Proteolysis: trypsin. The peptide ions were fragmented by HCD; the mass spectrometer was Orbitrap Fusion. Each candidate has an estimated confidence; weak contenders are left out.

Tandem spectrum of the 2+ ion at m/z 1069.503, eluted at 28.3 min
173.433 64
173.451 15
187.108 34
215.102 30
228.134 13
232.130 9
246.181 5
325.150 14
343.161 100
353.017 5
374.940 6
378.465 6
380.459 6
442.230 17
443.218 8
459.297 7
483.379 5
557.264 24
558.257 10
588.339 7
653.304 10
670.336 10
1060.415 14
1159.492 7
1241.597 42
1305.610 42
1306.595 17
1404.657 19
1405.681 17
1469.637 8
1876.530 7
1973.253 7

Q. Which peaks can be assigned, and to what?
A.
246.181: y2 +VK
459.297: y4 +NV
588.339: y5 +E
1305.610: y11
653.304: y11²⁺
215.102: b2 +DV
343.161: b3 +Q
442.230: b4 +V
557.264: b5 +D
670.336: b6 +I
1241.597: y11-CH4SO
1404.657: y12-CH4SO
325.150: b3-H2O
187.108: a2
228.134: internal-VQ

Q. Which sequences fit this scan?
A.
- DVQVDIYPENM[Oxidation]TEENVVK - 0.99

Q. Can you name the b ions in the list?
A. b2, b3, b4, b5 and b6.